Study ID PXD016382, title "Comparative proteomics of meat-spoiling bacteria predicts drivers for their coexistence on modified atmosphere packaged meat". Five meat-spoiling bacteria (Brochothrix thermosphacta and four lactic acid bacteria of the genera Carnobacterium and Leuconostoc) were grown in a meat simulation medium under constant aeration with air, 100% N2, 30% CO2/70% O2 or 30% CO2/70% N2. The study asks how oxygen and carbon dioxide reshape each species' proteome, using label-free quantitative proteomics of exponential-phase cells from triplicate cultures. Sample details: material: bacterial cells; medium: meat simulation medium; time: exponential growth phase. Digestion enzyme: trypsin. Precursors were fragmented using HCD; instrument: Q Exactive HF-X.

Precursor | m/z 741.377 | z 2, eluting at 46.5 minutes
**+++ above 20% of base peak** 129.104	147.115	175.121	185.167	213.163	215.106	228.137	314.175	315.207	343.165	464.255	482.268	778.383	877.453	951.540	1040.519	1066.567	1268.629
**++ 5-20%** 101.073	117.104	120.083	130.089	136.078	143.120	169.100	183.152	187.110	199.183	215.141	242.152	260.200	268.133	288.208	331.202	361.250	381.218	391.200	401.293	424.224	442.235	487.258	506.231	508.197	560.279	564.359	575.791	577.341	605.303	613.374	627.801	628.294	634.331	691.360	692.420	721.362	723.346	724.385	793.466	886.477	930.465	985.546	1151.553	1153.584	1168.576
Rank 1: VDVQYVGSFGDPAK
Probability: 0.99
Molecular formula: C67H100N16O22
Theoretical neutral mass: 1480.7198 Da
Share of listed intensity explained: 54%
Cleavages seen: 10 of 13
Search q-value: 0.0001
Protein: BMP family protein (RAK27_09345, A0AAW9JQV6)
Residues: 201-214
Species: Carnobacterium maltaromaticum
Peaks accounted for: immonium Q (101.073) | immonium F (120.083) | y1-H2O (129.104) | y1-NH3 (130.089) | immonium Y (136.078) | y1 (147.115) | internal PA (169.100) | a2 (187.110) | b2 (215.106) | internal VQ (228.137) | b3 (314.175) | y3 (315.207) | internal DVQ (343.165) | internal VQY (391.200) | b4-H2O (424.224) | b4 (442.235) | y5 (487.258) | internal DVQY (506.231) | y11-H2O 2+ (575.791) | b5 (605.303) | y6 (634.331) | y7 (721.362) | y8 (778.383) | y9 (877.453) | y10 (1040.519) | y11-NH3 (1151.553) | y11 (1168.576)